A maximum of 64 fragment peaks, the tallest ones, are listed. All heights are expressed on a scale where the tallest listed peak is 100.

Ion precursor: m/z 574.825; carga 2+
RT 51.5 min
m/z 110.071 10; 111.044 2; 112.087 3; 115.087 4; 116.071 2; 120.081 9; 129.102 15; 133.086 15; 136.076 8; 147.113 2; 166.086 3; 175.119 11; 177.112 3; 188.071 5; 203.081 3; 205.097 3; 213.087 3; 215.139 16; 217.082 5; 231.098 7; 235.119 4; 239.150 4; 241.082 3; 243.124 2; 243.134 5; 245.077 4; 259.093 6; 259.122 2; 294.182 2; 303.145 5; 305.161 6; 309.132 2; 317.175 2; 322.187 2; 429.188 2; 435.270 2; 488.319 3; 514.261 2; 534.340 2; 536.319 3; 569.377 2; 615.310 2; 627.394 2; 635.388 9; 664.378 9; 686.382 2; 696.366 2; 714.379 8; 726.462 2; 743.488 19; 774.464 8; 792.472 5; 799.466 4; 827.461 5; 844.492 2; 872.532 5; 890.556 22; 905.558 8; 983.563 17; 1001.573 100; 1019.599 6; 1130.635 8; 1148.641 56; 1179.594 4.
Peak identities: y1 = 166.086 | y2 = 322.187 | y3 = 435.270 | y4 = 534.340 | y5 = 635.388 | y7 = 890.556 | y8 = 1019.599 | b2 = 259.093 | b4 = 514.261 | b5 = 615.310 | b6 = 714.379 | b7 = 827.461 | b8 = 983.563 | y2-NH3 = 305.161 | y6-NH3 = 774.464 | b2-H2O = 241.082 | b6-H2O = 696.366 | a2 = 231.098 | a6 = 686.382 | a7 = 799.466 | precursor = 1148.641 | imm(R-NH3) = 112.087 | imm(F) = 120.081
Best candidate: EEVRTVIRF (prob. 0.99)
Formula: C51H85N15O15 | Monoisotopic mass: 1147.6350 Da | Share of listed intensity explained: 37% | Bond coverage: 7 of 8 | Protein: ETS domain-containing protein Elk-3 (ELK3, P41970) | Location: 177-185 | Order not fixed by the main ion series: V3-R4

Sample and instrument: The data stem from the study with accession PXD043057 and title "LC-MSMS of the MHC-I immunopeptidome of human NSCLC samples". The origin of the sample is Homo sapiens. Recorded for this sample: material: lung tumor tissue; clinical group: non-small cell lung carcinoma; extract: MHC class I immunoprecipitation (W6/32), eluted peptides. Protease: none. Recorded on orbitrap.